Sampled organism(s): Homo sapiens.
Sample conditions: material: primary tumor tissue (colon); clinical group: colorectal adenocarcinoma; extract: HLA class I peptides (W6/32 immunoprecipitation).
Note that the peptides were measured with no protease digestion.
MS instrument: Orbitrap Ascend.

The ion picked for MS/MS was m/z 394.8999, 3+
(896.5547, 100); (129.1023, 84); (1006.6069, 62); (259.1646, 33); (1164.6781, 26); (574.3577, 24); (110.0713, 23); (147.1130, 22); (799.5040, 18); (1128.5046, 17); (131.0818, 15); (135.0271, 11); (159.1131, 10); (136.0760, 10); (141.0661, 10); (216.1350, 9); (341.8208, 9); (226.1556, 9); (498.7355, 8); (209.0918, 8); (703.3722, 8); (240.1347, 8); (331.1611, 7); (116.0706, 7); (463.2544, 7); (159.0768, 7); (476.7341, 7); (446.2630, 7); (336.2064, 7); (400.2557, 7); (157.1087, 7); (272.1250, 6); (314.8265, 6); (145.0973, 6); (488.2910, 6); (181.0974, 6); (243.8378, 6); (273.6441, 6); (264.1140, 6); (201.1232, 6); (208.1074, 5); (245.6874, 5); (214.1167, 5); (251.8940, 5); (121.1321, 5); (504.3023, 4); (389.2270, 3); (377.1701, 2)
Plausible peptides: {"GTQPPKKAVEK": "99%"}
Modifications: none; Intensity explained: 55%; Cleavages seen: 6 of 10; Neutral mass: 1181.678 Da
Assigned peaks:
(896.5547, 100) (y8+); (129.1023, 84) (y1-H2O+); (1006.6069, 62) (y9-H2O+); (259.1646, 33) (unassigned); (1164.6781, 26) (unassigned); (574.3577, 24) (y5+); (110.0713, 23) (unassigned); (147.1130, 22) (y1+); (799.5040, 18) (y7+); (1128.5046, 17) (unassigned); (131.0818, 15) (a2+); (135.0271, 11) (unassigned); (159.1131, 10) (unassigned); (136.0760, 10) (unassigned); (141.0661, 10) (b2-H2O+); (216.1350, 9) (unassigned); (341.8208, 9) (unassigned); (226.1556, 9) (internal PK); (498.7355, 8) (unassigned); (209.0918, 8) (unassigned); (703.3722, 8) (unassigned); (240.1347, 8) (unassigned); (331.1611, 7) (unassigned); (116.0706, 7) (unassigned); (463.2544, 7) (unassigned); (159.0768, 7) (b2+); (476.7341, 7) (unassigned); (446.2630, 7) (y4+); (336.2064, 7) (unassigned); (400.2557, 7) (y7++); (157.1087, 7) (unassigned); (272.1250, 6) (unassigned); (314.8265, 6) (unassigned); (145.0973, 6) (unassigned); (488.2910, 6) (unassigned); (181.0974, 6) (unassigned); (243.8378, 6) (unassigned); (273.6441, 6) (unassigned); (264.1140, 6) (unassigned); (201.1232, 6) (unassigned); (208.1074, 5) (unassigned); (245.6874, 5) (unassigned); (214.1167, 5) (unassigned); (251.8940, 5) (unassigned); (121.1321, 5) (unassigned); (504.3023, 4) (y9-NH3++); (389.2270, 3) (precursor-NH3+++); (377.1701, 2) (unassigned)